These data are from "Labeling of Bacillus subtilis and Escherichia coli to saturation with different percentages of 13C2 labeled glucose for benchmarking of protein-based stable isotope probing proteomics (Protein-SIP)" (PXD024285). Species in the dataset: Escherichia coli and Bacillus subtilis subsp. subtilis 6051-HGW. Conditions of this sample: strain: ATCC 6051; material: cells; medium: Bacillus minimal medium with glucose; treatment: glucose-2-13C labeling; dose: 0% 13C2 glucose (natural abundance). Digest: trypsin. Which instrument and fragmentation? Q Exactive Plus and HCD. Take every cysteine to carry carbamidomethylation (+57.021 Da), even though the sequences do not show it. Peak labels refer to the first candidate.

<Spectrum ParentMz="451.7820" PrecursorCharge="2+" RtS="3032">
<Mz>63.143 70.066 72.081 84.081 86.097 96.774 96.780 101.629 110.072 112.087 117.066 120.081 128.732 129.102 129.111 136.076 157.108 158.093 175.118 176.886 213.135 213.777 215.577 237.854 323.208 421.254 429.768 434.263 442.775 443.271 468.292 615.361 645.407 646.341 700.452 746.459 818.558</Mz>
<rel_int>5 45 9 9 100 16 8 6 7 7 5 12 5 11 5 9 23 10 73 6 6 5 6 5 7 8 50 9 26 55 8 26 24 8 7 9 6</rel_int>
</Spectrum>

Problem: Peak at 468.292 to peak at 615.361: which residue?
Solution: For a gap of 147.069, the match is phenylalanine (F), with residue mass 147.068.

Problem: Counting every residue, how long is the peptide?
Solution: 7 residues in total.

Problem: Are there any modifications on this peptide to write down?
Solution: Modifications to report: none.

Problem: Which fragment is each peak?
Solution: 70.07 (immonium P); 86.10 (immonium L/I); 112.09 (immonium R-NH3); 120.08 (immonium F); 129.11 (a_1); 157.11 (y_1-H2O); 158.09 (y_1-NH3); 175.12 (y_1); 323.21 (y_5 2+); 442.78 (p-H2O 2+); 443.27 (p-NH3 2+); 468.29 (b_4); 615.36 (b_5); 645.41 (y_5); 746.46 (y_6)

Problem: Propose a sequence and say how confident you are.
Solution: RTPLFIR
Certainty: very high, 98%

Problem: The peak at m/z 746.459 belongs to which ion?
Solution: That peak, m/z 746.459, is y_6: the last 6 residues (TPLFIR), charge 1+.

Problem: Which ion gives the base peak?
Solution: m/z: 86.097 | Ion: immonium L/I | Description: the immonium ion of leucine or isoleucine

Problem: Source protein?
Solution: Vegetative catalase (katA, P26901, Bacillus subtilis), residues 85 to 91.